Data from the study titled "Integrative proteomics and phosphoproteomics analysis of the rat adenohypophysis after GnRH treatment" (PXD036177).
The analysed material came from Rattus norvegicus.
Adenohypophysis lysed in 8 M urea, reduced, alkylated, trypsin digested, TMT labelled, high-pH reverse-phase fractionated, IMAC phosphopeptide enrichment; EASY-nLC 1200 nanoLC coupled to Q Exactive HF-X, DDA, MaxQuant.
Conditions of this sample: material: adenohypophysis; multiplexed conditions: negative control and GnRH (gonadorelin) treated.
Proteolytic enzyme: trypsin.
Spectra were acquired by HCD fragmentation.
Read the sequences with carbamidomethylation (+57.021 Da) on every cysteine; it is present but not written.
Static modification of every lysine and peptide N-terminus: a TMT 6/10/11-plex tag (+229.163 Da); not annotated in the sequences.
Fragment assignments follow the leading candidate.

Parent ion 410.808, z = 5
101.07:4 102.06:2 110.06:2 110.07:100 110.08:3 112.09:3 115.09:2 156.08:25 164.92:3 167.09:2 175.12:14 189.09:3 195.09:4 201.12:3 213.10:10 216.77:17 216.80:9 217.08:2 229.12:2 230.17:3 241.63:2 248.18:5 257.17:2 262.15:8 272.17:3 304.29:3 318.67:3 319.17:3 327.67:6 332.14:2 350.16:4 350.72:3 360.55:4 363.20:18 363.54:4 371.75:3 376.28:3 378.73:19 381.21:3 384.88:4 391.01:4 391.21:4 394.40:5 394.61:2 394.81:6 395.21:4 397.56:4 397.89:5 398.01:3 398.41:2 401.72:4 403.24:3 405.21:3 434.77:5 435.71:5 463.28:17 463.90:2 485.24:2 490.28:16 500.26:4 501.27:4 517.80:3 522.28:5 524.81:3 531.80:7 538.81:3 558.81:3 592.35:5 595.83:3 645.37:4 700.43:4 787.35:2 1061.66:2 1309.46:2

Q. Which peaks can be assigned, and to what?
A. [(175.12, "y(1)+ +R"), (262.15, "y(2)+ +S"), (363.20, "y(3)+ +T"), (500.26, "y(4)+ +H"), (327.67, "y(6)++ +GP"), (435.71, "y(8)++ +SE"), (522.28, "b(7)++"), (485.24, "b(11)+++"), (241.63, "y(4)-H2O++"), (318.67, "y(6)-H2O++"), (398.01, "precursor-CH4SO^5"), (101.07, "imm(Q)"), (102.06, "imm(E)"), (110.07, "imm(H)"), (112.09, "imm(R-NH3)"), (230.17, "tag ion")]

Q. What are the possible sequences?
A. M(ox)AVRPQDHSEGPHTSR [near certain]